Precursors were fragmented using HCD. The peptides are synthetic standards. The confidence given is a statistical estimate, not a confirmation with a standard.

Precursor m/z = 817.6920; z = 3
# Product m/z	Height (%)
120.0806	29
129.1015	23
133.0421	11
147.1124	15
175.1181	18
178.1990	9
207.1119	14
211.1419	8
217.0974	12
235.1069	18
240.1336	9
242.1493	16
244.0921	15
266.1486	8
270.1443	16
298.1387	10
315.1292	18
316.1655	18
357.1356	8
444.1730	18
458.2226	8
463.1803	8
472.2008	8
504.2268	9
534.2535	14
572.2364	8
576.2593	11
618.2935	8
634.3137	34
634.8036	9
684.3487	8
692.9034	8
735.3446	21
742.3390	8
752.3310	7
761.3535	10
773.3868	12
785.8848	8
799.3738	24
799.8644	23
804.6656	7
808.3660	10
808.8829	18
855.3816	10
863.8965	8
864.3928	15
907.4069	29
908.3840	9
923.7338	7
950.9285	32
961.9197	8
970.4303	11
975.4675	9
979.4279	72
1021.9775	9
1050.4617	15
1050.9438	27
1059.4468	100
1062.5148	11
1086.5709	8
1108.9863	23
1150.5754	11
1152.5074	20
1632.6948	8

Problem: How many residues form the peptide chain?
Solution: Its length is 22 residues.

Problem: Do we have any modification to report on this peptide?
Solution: Yes. Mods: carbamidomethylation on C4.

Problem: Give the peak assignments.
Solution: 175.12: y1, 970.43: y8, 534.25: y9^2, 634.31: y11^2, 735.34: y13^2, 799.86: y14^2, 863.90: y15^2, 907.41: y16^2, 950.93: y17^2, 979.43: y18^2, 1059.45: y19^2, 1108.99: y20^2, 1152.51: y21^2, 235.11: b2, 752.33: y6-NH3, 1050.46: y9-NH3, 855.38: y15-NH3^2, 1050.94: y19-NH3^2, 217.10: b2-H2O, 316.17: b3-H2O, 207.11: a2, 120.08: imm(F), 133.04: imm(C(cam)), 864.39: y15^2+i

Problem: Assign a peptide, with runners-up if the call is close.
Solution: FSVC[+57.0215]GSSQESDSLPNSAHDRDR (0.99)

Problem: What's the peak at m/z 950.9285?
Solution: m/z 950.9285 is identified as y17^2, representing the last 17 residues (SSQESDSLPNSAHDRDR), charge 2+.

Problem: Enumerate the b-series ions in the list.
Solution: b2.

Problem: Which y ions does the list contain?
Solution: y1, y8, y9, y11, y13, y14, y15, y16, y17, y18, y19, y20 and y21.

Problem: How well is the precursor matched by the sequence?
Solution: Compared with the calculated m/z (817.6912), the error amounts to +1.0 ppm.